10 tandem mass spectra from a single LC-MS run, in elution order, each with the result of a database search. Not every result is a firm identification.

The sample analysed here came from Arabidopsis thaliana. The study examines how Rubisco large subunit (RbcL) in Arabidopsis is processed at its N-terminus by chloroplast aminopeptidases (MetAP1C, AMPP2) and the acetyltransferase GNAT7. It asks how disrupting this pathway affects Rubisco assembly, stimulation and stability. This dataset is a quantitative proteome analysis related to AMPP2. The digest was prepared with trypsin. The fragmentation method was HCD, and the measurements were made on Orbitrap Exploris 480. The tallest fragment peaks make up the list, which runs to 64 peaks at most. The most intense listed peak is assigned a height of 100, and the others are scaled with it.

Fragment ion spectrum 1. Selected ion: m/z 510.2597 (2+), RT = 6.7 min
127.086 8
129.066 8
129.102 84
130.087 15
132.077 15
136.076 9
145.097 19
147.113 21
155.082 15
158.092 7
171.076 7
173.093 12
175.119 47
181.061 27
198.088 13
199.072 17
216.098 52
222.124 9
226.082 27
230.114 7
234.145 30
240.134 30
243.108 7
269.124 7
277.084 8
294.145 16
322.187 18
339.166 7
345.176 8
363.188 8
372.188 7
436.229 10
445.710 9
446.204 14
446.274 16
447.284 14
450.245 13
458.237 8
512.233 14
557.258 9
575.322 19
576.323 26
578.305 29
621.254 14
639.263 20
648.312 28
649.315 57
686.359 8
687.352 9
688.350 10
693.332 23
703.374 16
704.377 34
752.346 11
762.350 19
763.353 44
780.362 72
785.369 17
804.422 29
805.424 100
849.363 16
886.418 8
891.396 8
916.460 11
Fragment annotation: y1-NH3 (158.092), y1 (175.119), b2-H2O (198.088), b2-NH3 (199.072), b2 (216.098), y4 (446.274), y5 (575.322), y6 (703.374), y7 (804.422)
Candidates, best first:
#1 SQTQESAIR	0.99

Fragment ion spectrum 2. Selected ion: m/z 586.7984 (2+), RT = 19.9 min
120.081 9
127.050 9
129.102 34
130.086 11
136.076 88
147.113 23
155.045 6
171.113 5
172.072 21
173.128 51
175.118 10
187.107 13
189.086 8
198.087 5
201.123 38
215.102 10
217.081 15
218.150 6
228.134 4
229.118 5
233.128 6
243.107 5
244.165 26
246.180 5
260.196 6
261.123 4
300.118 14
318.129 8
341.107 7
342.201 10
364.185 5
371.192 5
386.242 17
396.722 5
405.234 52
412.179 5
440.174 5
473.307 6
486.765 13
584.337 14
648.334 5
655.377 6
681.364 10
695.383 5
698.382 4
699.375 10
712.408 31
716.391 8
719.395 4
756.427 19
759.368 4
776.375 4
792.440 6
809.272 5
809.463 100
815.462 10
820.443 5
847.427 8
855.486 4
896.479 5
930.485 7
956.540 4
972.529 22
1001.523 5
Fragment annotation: y1-H2O (129.102), y1-NH3 (130.086), y1 (147.113), b2-NH3 (155.045), b2 (172.072), b3 (243.107), y2 (260.196), b4-NH3 (341.107), b5-NH3 (440.174), y4 (473.307), y6 (716.391), y7 (815.462), y8 (930.485), y9 (1001.523)
Candidates, best first:
#1 GNADVQN[+0.9840]NVLK	0.75
#2 GNADVQ[+0.9840]NNVLK	0.10
#3 something unlisted	0.15
The site of the modification is ambiguous.

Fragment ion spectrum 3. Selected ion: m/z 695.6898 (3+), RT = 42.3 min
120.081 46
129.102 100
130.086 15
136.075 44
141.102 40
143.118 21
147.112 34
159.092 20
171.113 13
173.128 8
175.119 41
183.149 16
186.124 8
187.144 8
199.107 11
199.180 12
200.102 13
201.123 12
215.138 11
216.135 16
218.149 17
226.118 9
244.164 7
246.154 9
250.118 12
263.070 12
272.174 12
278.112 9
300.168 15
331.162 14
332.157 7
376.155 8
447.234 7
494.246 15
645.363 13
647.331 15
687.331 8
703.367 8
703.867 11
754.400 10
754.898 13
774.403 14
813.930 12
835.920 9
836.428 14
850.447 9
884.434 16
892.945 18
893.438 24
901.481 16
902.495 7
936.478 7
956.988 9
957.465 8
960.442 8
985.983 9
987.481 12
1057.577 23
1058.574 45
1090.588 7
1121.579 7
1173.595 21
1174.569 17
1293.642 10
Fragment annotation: imm F (120.081), imm Y (136.075), imm W (159.092), y1 (175.119), a2 (272.174), b2 (300.168), y11^2 (647.331), y12^2 (703.867), y14^2 (835.920), y14^2 iso1 (836.428), y15-NH3^2 (884.434), y15^2 (892.945), y15^2 iso1 (893.438), y7 (936.478), y16^2 (985.983), y11 (1293.642)
Candidates, best first:
#1 IWNYTLGDGKEEVFKER via the M+1 peak	0.99

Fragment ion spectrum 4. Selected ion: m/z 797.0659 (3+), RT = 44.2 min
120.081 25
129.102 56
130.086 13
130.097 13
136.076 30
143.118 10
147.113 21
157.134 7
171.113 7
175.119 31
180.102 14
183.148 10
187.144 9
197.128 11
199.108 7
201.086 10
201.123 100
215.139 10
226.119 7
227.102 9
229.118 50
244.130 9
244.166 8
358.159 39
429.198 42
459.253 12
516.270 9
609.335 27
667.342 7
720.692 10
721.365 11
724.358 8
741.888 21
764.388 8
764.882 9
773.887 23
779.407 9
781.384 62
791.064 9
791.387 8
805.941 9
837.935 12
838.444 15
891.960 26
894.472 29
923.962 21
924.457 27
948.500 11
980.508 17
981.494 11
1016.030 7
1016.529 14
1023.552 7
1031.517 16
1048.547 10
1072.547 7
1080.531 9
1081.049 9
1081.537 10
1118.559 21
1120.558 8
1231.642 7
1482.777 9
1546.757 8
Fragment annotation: imm Y (136.076), internal LG-CO (143.118), internal LG (171.113), y1 (175.119), internal EA (201.086), a2 (201.123), b2 (229.118), internal DK (244.130), b3 (358.159), b4 (429.198), y9^2 (516.270), y5 (609.335), y20^3 (720.692), y6 (724.358), y14-CH4SO^2 (741.888), y14-H2O^2 (764.882), y14^2 (773.887), y7 (781.384), parent-NH3^3 (791.064), y15-CH4SO^2 (805.941), y15^2 (837.935), y17-CH4SO^2 (891.960), y8 (894.472), y17^2 (923.962), y17^2 iso1 (924.457), y18-CH4SO^2 (948.500), y18^2 (980.508), b19-H2O^2 (981.494), y19^2 (1016.030), y19^2 iso1 (1016.529), y9 (1031.517), y20-CH4SO^2 (1048.547), y20^2 (1080.531), y10 (1118.559), y11 (1231.642), y14-CH4SO (1482.777), y14 (1546.757)
Candidates, best first:
#1 DIEALGDKPAM[+15.9949]ISHIGDISYAR via the M+1 peak	0.98

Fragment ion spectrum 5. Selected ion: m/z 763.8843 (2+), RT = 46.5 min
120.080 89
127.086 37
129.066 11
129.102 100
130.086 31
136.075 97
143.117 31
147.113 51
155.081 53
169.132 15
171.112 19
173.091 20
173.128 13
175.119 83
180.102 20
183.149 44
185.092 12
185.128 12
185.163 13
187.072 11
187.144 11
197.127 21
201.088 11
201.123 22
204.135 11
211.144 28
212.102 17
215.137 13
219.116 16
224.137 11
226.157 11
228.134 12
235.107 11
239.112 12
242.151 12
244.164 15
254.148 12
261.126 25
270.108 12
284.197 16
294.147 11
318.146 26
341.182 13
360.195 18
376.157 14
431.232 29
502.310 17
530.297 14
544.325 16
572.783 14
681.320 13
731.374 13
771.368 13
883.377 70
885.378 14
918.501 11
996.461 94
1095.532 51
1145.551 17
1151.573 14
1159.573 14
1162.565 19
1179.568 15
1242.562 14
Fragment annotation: imm Y (136.075), a2 (143.117), b2 (171.112), y1 (175.119), b3 (284.197), internal GIM[+15.9949] (318.146), internal IM[+15.9949]V (360.195), b4 (431.232), b5 (530.297), y5 (681.320), y7 (883.377), y8 (996.461), y9 (1095.532), y10 (1242.562)
Candidates, best first:
#1 LGIM[+15.9949]VISDEVYDR via the M+1 peak	0.99

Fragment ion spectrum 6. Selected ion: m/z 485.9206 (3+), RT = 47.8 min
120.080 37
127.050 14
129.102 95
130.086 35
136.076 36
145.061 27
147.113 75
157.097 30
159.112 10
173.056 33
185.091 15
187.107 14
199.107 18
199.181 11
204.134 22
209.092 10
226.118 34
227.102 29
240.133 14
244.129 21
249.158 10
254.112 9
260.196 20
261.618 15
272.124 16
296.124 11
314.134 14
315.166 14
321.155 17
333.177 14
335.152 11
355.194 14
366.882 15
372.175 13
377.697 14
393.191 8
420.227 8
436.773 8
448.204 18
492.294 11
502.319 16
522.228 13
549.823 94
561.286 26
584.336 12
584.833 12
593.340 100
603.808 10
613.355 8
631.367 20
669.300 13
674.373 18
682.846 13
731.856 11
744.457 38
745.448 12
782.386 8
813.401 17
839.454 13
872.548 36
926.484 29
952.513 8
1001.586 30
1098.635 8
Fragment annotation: imm F (120.080), y1-H2O (129.102), y1-NH3 (130.086), y1 (147.113), y2-NH3 (187.107), y2 (204.134), b5^2 (261.618), y3-H2O (315.166), y3 (333.177), b6^2 (335.152), b4 (393.191), y4 (448.204), b5 (522.228), y5 (561.286), b6 (669.300), y6 (674.373), b7 (782.386)
Candidates, best first:
#1 PGTHEFLLLDEGK	0.99

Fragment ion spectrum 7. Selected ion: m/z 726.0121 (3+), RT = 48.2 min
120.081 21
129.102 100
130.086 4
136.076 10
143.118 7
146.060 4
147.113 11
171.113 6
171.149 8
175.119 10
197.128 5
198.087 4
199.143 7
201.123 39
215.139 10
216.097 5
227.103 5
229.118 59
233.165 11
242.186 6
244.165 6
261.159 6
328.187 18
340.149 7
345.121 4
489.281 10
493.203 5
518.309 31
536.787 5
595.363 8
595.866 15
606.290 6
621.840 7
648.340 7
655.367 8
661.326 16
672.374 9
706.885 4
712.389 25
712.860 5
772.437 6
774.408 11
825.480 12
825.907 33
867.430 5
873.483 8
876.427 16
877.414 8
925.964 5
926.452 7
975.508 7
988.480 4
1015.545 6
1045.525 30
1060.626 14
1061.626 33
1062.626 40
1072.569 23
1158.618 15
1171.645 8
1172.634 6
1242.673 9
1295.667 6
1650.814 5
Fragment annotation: imm F (120.081), y1 (175.119), b3-H2O (198.087), b3 (216.097), y5^2 (328.187), b4-H2O (345.121), y4 (518.309), y9^2 (536.787), y11^2 (621.840), y5 (655.367), y6 (712.389), y8 (1015.545), y9 (1072.569), y10 (1171.645), y11 (1242.673)
Candidates, best first:
#1 AGSM[+15.9949]DNGDGIAVGW[+3.9949]LGHPVFR	0.90

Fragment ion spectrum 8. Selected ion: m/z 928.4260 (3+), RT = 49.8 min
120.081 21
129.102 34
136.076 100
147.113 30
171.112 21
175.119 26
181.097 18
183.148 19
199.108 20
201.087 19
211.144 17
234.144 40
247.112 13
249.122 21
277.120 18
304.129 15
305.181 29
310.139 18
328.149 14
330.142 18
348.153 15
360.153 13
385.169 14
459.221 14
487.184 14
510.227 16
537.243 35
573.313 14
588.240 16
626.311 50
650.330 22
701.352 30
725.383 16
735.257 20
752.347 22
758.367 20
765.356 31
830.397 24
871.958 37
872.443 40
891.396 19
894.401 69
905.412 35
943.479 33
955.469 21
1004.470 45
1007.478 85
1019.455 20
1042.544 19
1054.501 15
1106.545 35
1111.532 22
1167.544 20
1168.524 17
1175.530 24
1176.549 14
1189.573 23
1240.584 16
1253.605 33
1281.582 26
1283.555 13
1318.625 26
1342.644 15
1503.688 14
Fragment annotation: imm F (120.081), y1-H2O (129.102), imm Y (136.076), y1 (147.113), a2 (183.148), b2 (211.144), y2 (234.144), y3 (305.181), internal PTE-H2O (310.139), internal PTE (328.149), internal PDF (360.153), internal PTEG (385.169), internal PDFV (459.221), y9^2 (510.227), y6 (626.311), b6 (701.352), y7 (725.383), b7 (758.367), b8 (905.412), b9 (1004.470), y9 (1019.455), b10 (1167.544), y11 (1175.530), b11 (1281.582)
Candidates, best first:
#1 IPDFVEGM[+15.9949]VYNPTEGVMM[+31.9898]VGTYASK	0.50
#2 IPDFVEGM[+15.9949]VYNPTEGVM[+31.9898]MVGTYASK	0.40
The site of the modification is ambiguous.

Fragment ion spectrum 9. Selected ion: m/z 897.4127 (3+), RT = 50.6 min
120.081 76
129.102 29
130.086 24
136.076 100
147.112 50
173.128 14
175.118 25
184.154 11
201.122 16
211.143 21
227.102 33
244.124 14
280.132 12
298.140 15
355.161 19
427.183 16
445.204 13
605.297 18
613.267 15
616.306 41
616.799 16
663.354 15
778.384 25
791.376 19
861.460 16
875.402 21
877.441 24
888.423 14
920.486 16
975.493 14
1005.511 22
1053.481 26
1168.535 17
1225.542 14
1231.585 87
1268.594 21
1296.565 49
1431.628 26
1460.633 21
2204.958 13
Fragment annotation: imm F (120.081), y1-H2O (129.102), y1-NH3 (130.086), imm Y (136.076), y1 (147.112), internal PE (227.102), internal PEQ (355.161), b11^2 (613.267), y10^2 (616.306), y5 (663.354), y6 (778.384), b7 (791.376), y7 (877.441), y8 (1005.511), b9 (1053.481), b11 (1225.542), y10 (1231.585), b12 (1296.565)
Candidates, best first:
#1 GGRPEFFFDDGAYPEQVDW[+31.9898]IGQK	0.35
#2 something unlisted	0.65

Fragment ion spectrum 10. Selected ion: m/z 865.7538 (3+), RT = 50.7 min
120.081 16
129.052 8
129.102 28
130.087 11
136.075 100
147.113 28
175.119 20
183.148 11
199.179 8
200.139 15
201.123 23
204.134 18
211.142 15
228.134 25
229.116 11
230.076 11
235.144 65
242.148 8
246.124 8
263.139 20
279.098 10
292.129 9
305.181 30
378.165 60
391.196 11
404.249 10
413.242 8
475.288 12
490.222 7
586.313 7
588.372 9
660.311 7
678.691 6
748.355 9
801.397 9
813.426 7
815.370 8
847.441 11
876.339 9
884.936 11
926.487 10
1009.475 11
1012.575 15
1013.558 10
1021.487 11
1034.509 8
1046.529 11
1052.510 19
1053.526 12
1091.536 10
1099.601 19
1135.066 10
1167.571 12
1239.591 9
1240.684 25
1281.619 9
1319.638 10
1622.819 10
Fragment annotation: imm F (120.081), y1-H2O (129.102), y1-NH3 (130.087), imm Y (136.075), y1 (147.113), internal IS (201.123), y2 (204.134), internal DI (229.116), internal DN (230.076), a2 (235.144), b2 (263.139), internal YD (279.098), y3 (305.181), b3 (378.165), y4 (404.249), y5 (475.288), y6 (588.372), y17^2 (884.936), y10-NH3 (1012.575), y20^2 (1052.510), y23-NH3^2 (1239.591), y13 (1240.684)
Candidates, best first:
#1 VYDISTFM[+15.9949]DEHPGGDNVLLAVTGK via the M+1 peak	0.80
#2 VYDISTFMDEH[+15.9949]PGGDNVLLAVTGK via the M+1 peak	0.05
The site of the modification is ambiguous.